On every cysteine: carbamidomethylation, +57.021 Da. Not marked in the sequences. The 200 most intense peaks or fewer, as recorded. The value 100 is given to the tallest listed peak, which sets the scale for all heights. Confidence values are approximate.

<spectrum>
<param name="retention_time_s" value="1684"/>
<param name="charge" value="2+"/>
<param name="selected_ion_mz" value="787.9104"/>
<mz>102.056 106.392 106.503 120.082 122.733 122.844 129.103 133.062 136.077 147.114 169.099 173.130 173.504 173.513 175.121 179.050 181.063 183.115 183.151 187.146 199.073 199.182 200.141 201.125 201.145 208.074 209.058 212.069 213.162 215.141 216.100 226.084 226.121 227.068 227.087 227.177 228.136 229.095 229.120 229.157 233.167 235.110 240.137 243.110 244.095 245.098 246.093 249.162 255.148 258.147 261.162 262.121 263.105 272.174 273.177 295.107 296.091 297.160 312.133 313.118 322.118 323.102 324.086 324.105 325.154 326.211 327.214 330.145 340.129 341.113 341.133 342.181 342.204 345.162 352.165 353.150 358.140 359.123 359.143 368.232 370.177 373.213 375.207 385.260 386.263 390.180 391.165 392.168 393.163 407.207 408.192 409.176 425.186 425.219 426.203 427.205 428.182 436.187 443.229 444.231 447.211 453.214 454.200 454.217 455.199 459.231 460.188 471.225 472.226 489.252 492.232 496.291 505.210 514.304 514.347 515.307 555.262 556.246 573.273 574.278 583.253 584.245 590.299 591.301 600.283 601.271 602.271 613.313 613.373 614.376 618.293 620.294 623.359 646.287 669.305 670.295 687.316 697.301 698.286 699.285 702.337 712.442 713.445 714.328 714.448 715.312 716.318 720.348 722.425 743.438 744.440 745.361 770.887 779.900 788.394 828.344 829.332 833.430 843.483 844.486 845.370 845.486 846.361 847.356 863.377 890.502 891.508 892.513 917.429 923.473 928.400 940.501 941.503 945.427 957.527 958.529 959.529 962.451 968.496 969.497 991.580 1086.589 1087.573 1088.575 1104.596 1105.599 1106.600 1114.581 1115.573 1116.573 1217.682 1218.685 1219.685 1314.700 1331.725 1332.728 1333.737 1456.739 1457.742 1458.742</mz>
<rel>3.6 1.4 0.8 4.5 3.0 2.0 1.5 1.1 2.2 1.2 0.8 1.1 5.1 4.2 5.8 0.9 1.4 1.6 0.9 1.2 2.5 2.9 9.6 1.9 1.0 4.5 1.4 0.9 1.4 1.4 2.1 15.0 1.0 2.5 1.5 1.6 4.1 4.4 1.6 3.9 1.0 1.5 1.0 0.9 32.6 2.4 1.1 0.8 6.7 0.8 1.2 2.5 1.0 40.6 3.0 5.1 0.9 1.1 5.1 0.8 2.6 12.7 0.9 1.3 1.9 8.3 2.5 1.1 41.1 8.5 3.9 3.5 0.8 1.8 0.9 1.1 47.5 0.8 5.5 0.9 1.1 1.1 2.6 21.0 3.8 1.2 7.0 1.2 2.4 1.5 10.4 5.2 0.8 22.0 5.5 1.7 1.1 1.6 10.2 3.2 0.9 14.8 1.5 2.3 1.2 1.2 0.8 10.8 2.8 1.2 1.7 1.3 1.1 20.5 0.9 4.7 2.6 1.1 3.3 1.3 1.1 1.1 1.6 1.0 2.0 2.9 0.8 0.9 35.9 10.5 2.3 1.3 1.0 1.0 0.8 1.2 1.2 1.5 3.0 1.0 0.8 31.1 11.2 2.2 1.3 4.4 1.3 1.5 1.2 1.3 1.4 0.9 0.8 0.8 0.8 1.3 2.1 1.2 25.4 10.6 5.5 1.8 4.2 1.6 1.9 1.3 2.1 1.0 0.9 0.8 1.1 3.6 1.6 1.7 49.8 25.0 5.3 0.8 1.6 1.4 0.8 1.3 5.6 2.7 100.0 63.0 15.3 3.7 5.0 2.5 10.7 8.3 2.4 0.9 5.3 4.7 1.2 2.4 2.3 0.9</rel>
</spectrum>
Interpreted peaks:
102.06	a1+
120.08	Imm-F
175.12	y1+
200.14	int. NI-CO
201.13	int. VE-CO
201.15	int. NI-CO isotope
216.10	a2+
226.08	b2-H2O+
227.07	b2-NH3+
227.09	b2-H2O+ isotope
228.14	int. NI
229.10	int. NN
229.12	int. VE
233.17	int. IF-CO
244.10	b2+
245.10	b2+ isotope
246.09	int. NM
255.15	y2-NH3+
261.16	int. IF
262.12	int. FN
272.17	y2+
273.18	y2+ isotope
330.15	a3+
340.13	b3-H2O+
341.11	b3-NH3+
341.13	b3-H2O+ isotope
342.18	int. NNI
342.20	int. VEI
345.16	int. NMV
358.14	b3+
359.14	b3+ isotope
368.23	y3-NH3+
375.21	int. NIF
385.26	y3+
386.26	y3+ isotope
393.16	int. FNM
443.23	a4+
444.23	int. NMVV
453.21	b4-H2O+
454.20	b4-NH3+
454.22	b4-H2O+ isotope
459.23	int. MVVE
471.23	b4+
472.23	b4+ isotope
489.25	int. NNIF
492.23	int. FNMV
496.29	y4-H2O+
514.30	y4+
515.31	y4+ isotope
590.30	a5+
591.30	a5+ isotope
600.28	b5-H2O+
601.27	b5-NH3+
602.27	b5-NH3+ isotope
613.37	y5+
614.38	y5+ isotope
618.29	b5+
712.44	y6+
713.45	y6+ isotope
714.33	b6-H2O+
714.45	y6+ 2nd isotope
715.31	b6-NH3+
716.32	b6-NH3+ isotope
843.48	y7+
844.49	y7+ isotope
845.37	b7-H2O+
845.49	y7+ 2nd isotope
846.36	b7-NH3+
863.38	b7+
940.50	y8-NH3+
941.50	y8-NH3+ isotope
945.43	b8-NH3+
957.53	y8+
958.53	y8+ isotope
959.53	y8+ 2nd isotope
962.45	b8+
1086.59	y9-H2O+
1087.57	y9-NH3+
1088.58	y9-NH3+ isotope
1104.60	y9+
1105.60	y9+ isotope
1106.60	y9+ 2nd isotope
1217.68	y10+
1218.69	y10+ isotope
1219.69	y10+ 2nd isotope
1314.70	y11-NH3+
1331.73	y11+
1332.73	y11+ isotope
1333.74	y11+ 2nd isotope
Peptide: ENNIFNMVVEIPR (very high)
Molecular formula: C69H111N19O21S | Precursor error: +8.9 ppm | Share of listed intensity explained: 78% | Backbone bonds with an ion: 11 of 12 | Protein's organism: Saccharomyces cerevisiae | Measured neutral mass: 1573.806 Da

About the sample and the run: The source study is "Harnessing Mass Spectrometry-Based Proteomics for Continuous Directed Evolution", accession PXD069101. The origin of the sample is Saccharomyces cerevisiae. Conditions of this sample: method: nano C18 LC, Orbitrap Fusion DDA, label-free. For digestion, trypsin was used. Peptide fragmentation: HCD.